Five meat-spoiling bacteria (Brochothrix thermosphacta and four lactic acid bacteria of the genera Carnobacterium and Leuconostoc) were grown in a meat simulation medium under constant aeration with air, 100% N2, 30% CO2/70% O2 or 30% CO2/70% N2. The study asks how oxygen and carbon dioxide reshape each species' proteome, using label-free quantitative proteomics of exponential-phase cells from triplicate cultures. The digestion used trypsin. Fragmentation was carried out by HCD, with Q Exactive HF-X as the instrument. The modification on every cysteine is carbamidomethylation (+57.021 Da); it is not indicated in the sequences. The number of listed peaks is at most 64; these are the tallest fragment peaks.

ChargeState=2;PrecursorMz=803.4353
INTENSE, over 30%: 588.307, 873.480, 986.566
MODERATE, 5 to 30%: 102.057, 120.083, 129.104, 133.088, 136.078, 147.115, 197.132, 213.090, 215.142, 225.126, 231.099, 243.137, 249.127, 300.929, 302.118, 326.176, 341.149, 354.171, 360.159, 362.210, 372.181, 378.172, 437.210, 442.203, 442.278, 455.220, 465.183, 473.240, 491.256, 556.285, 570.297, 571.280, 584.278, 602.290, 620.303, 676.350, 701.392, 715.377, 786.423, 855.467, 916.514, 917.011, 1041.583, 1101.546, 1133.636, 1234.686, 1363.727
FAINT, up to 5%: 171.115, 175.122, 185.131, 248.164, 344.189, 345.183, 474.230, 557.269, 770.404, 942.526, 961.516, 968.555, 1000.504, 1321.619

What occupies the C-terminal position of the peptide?
Lysine (K).

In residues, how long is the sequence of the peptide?
Residues: 14.

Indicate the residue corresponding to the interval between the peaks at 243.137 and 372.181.
A difference of 129.044 is observed; it matches glutamate (E), residue mass 129.043.

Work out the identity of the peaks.
147.115 y1; 248.164 y2; 362.210 y3; 491.256 y4; 588.307 y5; 701.392 y6; 873.480 y8; 986.566 y9; 1133.636 y10; 1234.686 y11; 1363.727 y12; 243.137 b2; 372.181 b3; 620.303 b5; 129.104 y1-H2O; 345.183 y3-NH3; 473.240 y4-H2O; 474.230 y4-NH3; 570.297 y5-H2O; 571.280 y5-NH3; 855.467 y8-H2O; 968.555 y9-H2O; 225.126 b2-H2O; 354.171 b3-H2O; 455.220 b4-H2O; 602.290 b5-H2O; 715.377 b6-H2O; 102.057 a1; 215.142 a2; 344.189 a3; 185.131 LA internal; 213.090 ET-H2O internal; 231.099 ET internal; 249.127 TF internal; 341.149 PEN internal; 360.159 ETF-H2O internal; 378.172 ETF internal; 120.083 imm(F)

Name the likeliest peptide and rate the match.
* ELETFLATLPENTK	confident, 99%

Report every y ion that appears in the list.
y1, y2, y3, y4, y5, y6, y8, y9, y10, y11 and y12.